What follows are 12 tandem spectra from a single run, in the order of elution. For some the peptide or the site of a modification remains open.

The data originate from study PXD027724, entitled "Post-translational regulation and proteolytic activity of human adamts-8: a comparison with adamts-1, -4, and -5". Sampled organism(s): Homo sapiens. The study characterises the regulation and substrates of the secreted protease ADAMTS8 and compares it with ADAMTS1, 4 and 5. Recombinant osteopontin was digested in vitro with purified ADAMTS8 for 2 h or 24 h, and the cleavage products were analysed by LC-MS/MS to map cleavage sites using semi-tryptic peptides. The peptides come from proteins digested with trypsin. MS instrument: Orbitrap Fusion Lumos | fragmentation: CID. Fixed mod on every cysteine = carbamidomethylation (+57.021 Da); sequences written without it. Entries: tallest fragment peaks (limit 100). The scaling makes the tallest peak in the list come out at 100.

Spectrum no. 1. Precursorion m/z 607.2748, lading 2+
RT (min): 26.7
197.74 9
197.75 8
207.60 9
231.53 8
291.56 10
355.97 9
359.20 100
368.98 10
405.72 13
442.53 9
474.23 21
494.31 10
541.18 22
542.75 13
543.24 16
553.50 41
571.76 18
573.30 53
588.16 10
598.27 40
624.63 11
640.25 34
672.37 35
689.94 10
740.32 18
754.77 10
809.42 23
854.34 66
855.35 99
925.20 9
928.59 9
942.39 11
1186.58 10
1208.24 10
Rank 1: AGCDHVVDSPR selected as M+1, confident, 99%
Matched intensity: 61%
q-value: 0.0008
Precursor neutral mass: 1212.535 Da (M+1 peak)
Assignments: {"359.20": "y3", "855.35": "b8 13C", "854.34": "b8", "573.30": "y5", "672.37": "y6", "640.25": "b6", "809.42": "y7", "541.18": "b5", "474.23": "y4", "543.24": "y9 2+ 13C", "542.75": "y9 2+"}

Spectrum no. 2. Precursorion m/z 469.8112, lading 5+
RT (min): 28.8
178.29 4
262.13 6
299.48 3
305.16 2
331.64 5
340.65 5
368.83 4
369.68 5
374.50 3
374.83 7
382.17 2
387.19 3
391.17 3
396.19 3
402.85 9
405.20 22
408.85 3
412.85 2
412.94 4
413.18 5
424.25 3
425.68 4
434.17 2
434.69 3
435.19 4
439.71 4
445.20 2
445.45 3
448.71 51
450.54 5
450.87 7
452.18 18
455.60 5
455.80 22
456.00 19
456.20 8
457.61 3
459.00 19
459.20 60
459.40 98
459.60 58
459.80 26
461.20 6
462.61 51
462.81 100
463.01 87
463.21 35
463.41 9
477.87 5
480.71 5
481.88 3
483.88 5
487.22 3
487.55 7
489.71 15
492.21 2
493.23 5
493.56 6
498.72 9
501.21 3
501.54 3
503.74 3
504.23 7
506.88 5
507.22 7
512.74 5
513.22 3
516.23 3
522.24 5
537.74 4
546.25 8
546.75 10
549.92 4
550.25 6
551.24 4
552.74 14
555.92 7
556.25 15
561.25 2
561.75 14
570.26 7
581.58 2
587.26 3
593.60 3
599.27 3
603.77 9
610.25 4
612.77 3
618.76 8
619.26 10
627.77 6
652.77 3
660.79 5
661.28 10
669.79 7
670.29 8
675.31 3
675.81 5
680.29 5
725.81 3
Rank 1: GKDSYETSQLD[Dehydrated]DQSAETHSHK, unlikely, 25%; alternatively GKDSYET[Dehydrated]SQLDDQSAETHSHK, unlikely, 25%; alternatively GKDSYETSQLDD[Dehydrated]QSAETHSHK, unlikely, 15%; alternatively GKDSYETS[Dehydrated]QLDDQSAETHSHK, unlikely, 15%
Precursor neutral mass: 2344.020 Da
Assignments, taking the likeliest candidate: {"448.71": "y8 2+", "463.21": "THSH internal", "405.20": "y7 2+", "489.71": "b9-H2O 2+", "561.75": "y10-NH3 2+", "661.28": "b12 2+", "619.26": "y11 2+ 13C", "546.75": "b10-H2O 2+ 13C", "603.77": "b11 2+", "498.72": "b9 2+", "546.25": "b10-H2O 2+", "618.76": "y11 2+", "555.92": "y15 3+", "570.26": "y10 2+", "450.87": "y12 3+ 13C", "504.23": "y9-NH3 2+", "493.56": "y13 3+ 13C", "450.54": "y12 3+", "680.29": "b6", "493.23": "y13 3+", "522.24": "y14 3+", "369.68": "y6 2+", "675.81": "y12 2+ 13C", "512.74": "y9 2+", "340.65": "b6 2+", "331.64": "b6-H2O 2+", "439.71": "y8-H2O 2+", "425.68": "b8-H2O 2+", "610.25": "y11-NH3 2+", "551.24": "b5", "675.31": "y12 2+", "391.17": "b7 2+", "434.69": "b8 2+", "652.77": "b12-NH3 2+", "396.19": "y7-H2O 2+", "503.74": "y9-H2O 2+", "299.48": "y8 3+", "305.16": "y5 2+", "412.85": "y11 3+", "382.17": "b7-H2O 2+", "561.25": "y10-H2O 2+"}

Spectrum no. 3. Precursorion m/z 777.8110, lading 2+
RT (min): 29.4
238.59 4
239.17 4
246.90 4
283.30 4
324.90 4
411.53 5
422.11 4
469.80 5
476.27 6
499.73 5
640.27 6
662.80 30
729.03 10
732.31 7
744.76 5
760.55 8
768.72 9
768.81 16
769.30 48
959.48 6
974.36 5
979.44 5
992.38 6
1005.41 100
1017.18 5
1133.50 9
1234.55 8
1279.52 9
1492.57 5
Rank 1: CCTKPESERMPC, probable, 90%
Matched intensity: 60%
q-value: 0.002
Precursor neutral mass: 1553.607 Da
Peptide ends: one end was not made by the enzyme
Assignments: {"1005.41": "y8", "769.30": "parent-NH3 2+", "768.81": "parent-H2O 2+", "1133.50": "y9", "1279.52": "b10", "1234.55": "y10", "992.38": "b8", "974.36": "b8-H2O", "422.11": "b3"}

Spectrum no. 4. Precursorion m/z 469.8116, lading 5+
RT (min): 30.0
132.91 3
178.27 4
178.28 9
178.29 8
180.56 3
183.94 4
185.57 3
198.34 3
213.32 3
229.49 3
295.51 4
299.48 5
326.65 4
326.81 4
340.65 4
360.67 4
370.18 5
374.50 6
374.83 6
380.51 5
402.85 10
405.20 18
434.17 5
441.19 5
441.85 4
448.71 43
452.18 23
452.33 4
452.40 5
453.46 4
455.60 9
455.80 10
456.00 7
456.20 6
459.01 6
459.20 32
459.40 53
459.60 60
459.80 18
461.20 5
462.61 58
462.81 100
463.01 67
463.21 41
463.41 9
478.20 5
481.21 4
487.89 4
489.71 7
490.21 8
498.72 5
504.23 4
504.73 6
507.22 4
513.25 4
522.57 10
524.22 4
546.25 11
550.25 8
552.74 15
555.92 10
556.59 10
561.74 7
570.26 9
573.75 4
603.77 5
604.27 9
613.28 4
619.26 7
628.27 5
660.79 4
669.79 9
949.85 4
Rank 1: no reliable match
Precursor neutral mass: 2344.022 Da

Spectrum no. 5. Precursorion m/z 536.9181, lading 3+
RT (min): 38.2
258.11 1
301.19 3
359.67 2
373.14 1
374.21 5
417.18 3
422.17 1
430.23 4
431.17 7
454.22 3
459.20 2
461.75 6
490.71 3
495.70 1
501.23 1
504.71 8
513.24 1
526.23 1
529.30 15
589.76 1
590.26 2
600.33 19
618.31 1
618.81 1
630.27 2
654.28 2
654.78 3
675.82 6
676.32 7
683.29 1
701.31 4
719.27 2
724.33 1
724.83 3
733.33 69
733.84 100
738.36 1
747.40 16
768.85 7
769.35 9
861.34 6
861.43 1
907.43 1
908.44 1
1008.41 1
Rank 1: unknown
Precursor neutral mass: 1607.732 Da

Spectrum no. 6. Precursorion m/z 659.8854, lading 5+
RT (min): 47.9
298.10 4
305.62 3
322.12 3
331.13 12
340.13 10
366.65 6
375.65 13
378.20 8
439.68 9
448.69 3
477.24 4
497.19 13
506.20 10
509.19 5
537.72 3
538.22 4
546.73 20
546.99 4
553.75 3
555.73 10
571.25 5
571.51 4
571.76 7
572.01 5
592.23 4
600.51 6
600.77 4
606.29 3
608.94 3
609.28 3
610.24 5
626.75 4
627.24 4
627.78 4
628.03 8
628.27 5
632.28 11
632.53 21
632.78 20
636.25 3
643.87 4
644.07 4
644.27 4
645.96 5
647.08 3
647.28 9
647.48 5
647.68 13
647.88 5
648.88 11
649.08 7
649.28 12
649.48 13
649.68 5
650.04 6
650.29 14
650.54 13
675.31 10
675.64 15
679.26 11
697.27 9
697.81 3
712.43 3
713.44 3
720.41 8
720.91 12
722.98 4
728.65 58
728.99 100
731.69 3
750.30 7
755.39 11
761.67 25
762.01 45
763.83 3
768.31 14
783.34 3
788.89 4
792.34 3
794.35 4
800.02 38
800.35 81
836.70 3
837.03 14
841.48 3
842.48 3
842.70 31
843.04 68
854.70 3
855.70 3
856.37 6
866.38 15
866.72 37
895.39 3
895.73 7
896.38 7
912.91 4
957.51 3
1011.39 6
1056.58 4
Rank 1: HCPNTSAQDVCAQLWCHTDGAEPLCHTK selected as M+2, probable, 90%
Matched intensity: 67%
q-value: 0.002
Precursor neutral mass: 3294.391 Da (M+2 peak)
Assignments: {"728.99": "y18 3+ 13C", "800.35": "y20 3+ 13C", "843.04": "y21 3+ 13C", "728.65": "y18 3+", "762.01": "y19 3+ 13C", "800.02": "y20 3+", "866.72": "y22 3+ 13C", "842.70": "y21 3+", "761.67": "y19 3+", "546.73": "b10-H2O 2+", "866.38": "y22 3+", "675.64": "y17 3+ 13C", "768.31": "b7", "497.19": "b9-H2O 2+", "375.65": "b7-H2O 2+", "679.26": "b6-H2O", "755.39": "y6", "506.20": "b9 2+", "340.13": "b6-H2O 2+", "555.73": "b10 2+", "675.31": "y17 3+", "697.27": "b6", "439.68": "b8-H2O 2+", "378.20": "y6 2+", "750.30": "b7-H2O", "895.73": "y23 3+ 13C", "1011.39": "b9", "856.37": "y14 2+", "509.19": "b4", "610.24": "b5", "571.25": "y14 3+", "592.23": "b5-H2O", "912.91": "y15 2+", "298.10": "b2", "627.24": "b11-H2O 2+ 13C", "626.75": "b11-H2O 2+", "609.28": "PLCHT internal", "448.69": "b8 2+", "305.62": "b5 2+", "895.39": "y23 3+", "608.94": "y15 3+"}

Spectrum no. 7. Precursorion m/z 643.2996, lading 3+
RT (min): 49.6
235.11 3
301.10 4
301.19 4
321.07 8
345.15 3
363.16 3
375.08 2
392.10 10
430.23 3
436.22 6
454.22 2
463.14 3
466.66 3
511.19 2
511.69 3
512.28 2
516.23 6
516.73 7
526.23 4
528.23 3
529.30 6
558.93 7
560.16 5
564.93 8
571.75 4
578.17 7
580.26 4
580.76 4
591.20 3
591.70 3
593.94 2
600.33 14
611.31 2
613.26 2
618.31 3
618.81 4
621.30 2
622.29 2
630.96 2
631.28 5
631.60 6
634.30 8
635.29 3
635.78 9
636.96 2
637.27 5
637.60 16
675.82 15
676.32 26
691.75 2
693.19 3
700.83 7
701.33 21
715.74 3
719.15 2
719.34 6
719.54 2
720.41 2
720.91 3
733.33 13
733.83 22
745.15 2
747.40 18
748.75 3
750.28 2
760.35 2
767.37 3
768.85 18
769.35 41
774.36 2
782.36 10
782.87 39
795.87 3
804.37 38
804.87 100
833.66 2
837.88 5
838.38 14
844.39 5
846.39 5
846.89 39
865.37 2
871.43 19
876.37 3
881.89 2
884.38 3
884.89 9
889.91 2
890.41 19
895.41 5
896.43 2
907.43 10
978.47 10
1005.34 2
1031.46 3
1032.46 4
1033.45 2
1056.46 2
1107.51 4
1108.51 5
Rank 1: HTLHMGSNATGSRDPSMK selected as M+1, unlikely, 25%
Precursor neutral mass: 1926.877 Da (M+1 peak)
Assignments: {"676.32": "b13 2+ 13C", "733.83": "b14 2+ 13C", "675.82": "b13 2+", "733.33": "b14 2+", "978.47": "y9", "516.73": "b10-H2O 2+", "895.41": "y17 2+", "1108.51": "b11 13C", "1107.51": "b11", "1032.46": "b10-H2O", "881.89": "b17-H2O 2+", "636.96": "parent-H2O 3+", "1033.45": "b10-NH3"}

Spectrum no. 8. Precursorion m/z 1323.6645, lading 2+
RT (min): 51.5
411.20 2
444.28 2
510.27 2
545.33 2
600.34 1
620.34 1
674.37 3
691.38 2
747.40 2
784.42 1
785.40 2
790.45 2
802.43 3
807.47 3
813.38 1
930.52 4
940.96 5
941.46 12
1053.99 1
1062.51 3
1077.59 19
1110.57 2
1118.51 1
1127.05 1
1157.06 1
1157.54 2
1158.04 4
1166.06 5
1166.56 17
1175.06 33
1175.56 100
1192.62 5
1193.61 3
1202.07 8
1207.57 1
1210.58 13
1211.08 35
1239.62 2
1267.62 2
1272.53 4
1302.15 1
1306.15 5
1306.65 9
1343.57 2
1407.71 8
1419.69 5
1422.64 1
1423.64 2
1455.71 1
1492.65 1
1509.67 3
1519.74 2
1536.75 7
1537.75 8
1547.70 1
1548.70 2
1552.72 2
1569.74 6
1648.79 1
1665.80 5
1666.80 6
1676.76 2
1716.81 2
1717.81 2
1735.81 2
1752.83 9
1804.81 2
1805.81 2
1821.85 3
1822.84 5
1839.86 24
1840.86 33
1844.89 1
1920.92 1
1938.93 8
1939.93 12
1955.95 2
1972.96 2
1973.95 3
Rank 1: LLAPQNAVSSEETNDFKQETLPSK, confident, 99%
Matched intensity: 65%
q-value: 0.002
Precursor neutral mass: 2645.314 Da
Peptide ends: one end was not made by the enzyme
Assignments: {"1211.08": "y22 2+ 13C", "1840.86": "y16 13C", "1175.06": "y21 2+", "1839.86": "y16", "1077.59": "y9", "1166.56": "y21-NH3 2+", "1210.58": "y22 2+", "1939.93": "y17 13C", "1306.65": "y11", "1752.83": "y15", "1537.75": "y13 13C", "1407.71": "y12", "1202.07": "y22-NH3 2+", "1938.93": "y17", "1536.75": "y13", "1569.74": "b15", "1666.80": "y14 13C", "1192.62": "y10", "1822.84": "y16-NH3", "1665.80": "y14", "1166.06": "y21-H2O 2+", "930.52": "y8", "807.47": "b8", "802.43": "y7", "1821.85": "y16-H2O", "674.37": "y6", "1062.51": "y19 2+", "1973.95": "b18 13C", "1239.62": "b12", "790.45": "b8-NH3", "1110.57": "b11", "785.40": "y7-NH3", "1717.81": "b16 13C", "1552.72": "b15-NH3", "1735.81": "y15-NH3", "510.27": "PQNAV internal", "1955.95": "b18-NH3", "545.33": "y5", "1716.81": "b16", "411.20": "APQN internal", "444.28": "y4", "691.38": "b7-NH3", "1972.96": "b18", "620.34": "b6-NH3", "1053.99": "y19-NH3 2+", "1844.89": "b17", "784.42": "y7-H2O", "1920.92": "y17-H2O"}

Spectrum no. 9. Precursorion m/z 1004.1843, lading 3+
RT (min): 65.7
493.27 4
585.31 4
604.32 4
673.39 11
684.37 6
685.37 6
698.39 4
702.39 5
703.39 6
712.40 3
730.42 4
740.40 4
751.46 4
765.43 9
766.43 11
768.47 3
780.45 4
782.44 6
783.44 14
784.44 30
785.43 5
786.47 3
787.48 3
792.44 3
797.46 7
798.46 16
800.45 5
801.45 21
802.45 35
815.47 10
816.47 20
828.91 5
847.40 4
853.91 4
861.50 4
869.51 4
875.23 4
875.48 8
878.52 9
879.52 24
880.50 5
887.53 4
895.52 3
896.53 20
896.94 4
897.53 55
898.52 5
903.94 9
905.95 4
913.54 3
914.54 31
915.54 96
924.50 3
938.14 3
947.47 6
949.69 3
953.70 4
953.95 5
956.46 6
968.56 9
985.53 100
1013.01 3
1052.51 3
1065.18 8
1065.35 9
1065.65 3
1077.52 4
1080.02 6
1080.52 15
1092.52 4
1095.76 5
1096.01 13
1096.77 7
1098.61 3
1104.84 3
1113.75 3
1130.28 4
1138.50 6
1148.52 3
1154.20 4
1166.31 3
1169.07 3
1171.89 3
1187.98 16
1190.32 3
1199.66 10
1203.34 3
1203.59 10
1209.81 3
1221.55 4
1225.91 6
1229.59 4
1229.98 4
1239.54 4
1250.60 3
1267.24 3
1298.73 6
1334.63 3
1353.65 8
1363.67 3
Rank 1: KVSGSLTPTNYGYN[Deamidated]DIVTIPAGATNIDVK selected as M+1, unlikely, 20%; alternatively KVSGSLTPTN[Deamidated]YGYNDIVTIPAGATNIDVK selected as M+1, unlikely, 15%
Precursor neutral mass: 3009.531 Da (M+1 peak)
Assignments, taking the likeliest candidate: {"985.53": "b10", "673.39": "b7", "1199.66": "y12", "1298.73": "y13", "956.46": "b18 2+", "947.47": "b18-H2O 2+", "493.27": "b10 2+", "905.95": "b17 2+", "896.94": "b17-H2O 2+", "847.40": "b16-H2O 2+", "1013.01": "b19 2+", "1098.61": "y11"}

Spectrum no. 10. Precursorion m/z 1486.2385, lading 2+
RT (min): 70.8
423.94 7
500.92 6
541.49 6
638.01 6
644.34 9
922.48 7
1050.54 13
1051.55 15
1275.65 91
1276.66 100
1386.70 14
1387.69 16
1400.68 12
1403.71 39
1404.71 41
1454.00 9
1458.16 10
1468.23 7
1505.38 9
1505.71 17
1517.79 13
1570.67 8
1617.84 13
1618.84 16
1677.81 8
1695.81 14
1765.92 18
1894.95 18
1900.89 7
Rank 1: GLSGSFLLDGEEFTIQ[Deamidated]PQGAGGSLAQPHR selected as M+1, likely, 75%; alternatively GLSGSFLLDGEEFTIQPQGAGGSLAQPHR selected as M+2, unlikely, 10%
Precursor neutral mass: 2970.462 Da (M+1 peak)
Assignments, taking the likeliest candidate: {"1276.66": "y13 13C", "1275.65": "y13", "1404.71": "y14", "1765.92": "y17", "1894.95": "y18", "1387.69": "y14-NH3", "1618.84": "y16", "1051.55": "y11 13C", "1386.70": "y14-H2O", "1695.81": "b16", "1517.79": "y15", "1050.54": "y11", "1400.68": "y27 2+", "644.34": "b7-H2O", "1677.81": "b16-H2O", "922.48": "y9"}

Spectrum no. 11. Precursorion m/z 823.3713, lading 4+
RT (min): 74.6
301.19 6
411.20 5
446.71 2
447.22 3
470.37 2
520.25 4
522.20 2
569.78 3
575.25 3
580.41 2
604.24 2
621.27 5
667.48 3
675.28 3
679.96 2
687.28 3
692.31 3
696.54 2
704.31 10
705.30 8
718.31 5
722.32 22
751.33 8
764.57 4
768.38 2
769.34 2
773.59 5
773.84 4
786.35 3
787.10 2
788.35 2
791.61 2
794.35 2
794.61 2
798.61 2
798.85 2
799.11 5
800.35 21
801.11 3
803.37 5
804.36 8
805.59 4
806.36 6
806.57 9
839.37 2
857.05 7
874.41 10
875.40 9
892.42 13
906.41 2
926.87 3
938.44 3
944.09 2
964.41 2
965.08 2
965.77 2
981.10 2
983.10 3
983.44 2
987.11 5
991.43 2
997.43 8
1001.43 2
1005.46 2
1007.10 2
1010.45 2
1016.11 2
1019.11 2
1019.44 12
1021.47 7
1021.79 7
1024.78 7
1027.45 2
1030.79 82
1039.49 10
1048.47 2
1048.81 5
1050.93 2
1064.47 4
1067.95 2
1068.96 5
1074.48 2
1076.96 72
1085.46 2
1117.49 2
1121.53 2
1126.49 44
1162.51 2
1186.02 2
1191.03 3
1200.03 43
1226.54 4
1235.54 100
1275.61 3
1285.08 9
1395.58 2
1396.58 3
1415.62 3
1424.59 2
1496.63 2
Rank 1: TVMENFVAFVDKCCAADD[Dehydrated]KEACFAVEGPK, unlikely, 10%; alternatively TVMENFVAFVDKCCAAD[Dehydrated]DKEACFAVEGPK, unlikely, 5%; alternatively TVMENFVAFVDKCCAADDKE[Dehydrated]ACFAVEGPK, unlikely, 5%; alternatively TVMENFVAFVDKCCAADDKEACFAVE[Dehydrated]GPK, unlikely, 5%
Precursor neutral mass: 3289.456 Da
Assignments, taking the likeliest candidate: {"1235.54": "y22 2+", "1030.79": "y27 3+", "1076.96": "y19 2+", "1126.49": "y20 2+", "1200.03": "y21 2+", "722.32": "b6", "800.35": "y21 3+", "892.42": "b8", "1019.44": "y18 2+", "704.31": "b6-H2O", "874.41": "b8-H2O", "1039.49": "b9", "875.40": "b8-NH3", "1285.08": "y23 2+", "705.30": "b6-NH3", "997.43": "b26 3+", "751.33": "y20 3+", "804.36": "b7-NH3", "857.05": "y23 3+", "301.19": "y3", "718.31": "y19 3+", "803.37": "b7-H2O", "987.11": "y26 3+", "1226.54": "y22-H2O 2+", "575.25": "b5", "1191.03": "y21-H2O 2+", "1415.62": "y25 2+", "1117.49": "y20-H2O 2+", "1067.95": "y19-H2O 2+", "944.09": "y25 3+", "522.20": "MENF internal", "1010.45": "y18-H2O 2+", "1121.53": "b10-NH3", "679.96": "y18 3+"}

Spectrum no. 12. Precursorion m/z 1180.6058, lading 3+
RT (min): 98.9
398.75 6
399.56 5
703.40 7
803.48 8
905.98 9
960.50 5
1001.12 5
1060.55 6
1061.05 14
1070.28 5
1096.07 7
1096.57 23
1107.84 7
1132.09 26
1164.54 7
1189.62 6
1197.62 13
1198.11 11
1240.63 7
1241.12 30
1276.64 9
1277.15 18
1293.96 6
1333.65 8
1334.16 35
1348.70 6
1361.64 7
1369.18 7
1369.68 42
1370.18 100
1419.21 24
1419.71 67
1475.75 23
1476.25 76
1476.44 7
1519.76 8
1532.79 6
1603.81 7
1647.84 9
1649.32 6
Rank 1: FVETLLVADASMAAFYGADLQN[Deamidated]HILTLMSVAAR, possible, 55%; alternatively FVETLLVADASMAAFYGADLQ[Deamidated]NHILTLMSVAAR, unlikely, 25%
Precursor neutral mass: 3538.796 Da
Assignments, taking the likeliest candidate: {"1370.18": "y26 2+ 13C", "1476.25": "y28 2+ 13C", "1419.71": "b14", "1369.68": "y26 2+", "1334.16": "y25 2+", "1241.12": "y23 2+", "1132.09": "y21 2+", "1419.21": "y27 2+", "1475.75": "y28 2+", "1096.57": "y20 2+", "1277.15": "y24 2+ 13C", "1061.05": "y19 2+", "1197.62": "y22 2+", "905.98": "y17 2+", "1276.64": "y24 2+", "1647.84": "b31 2+", "1603.81": "b30-NH3 2+", "703.40": "b6", "1348.70": "b13"}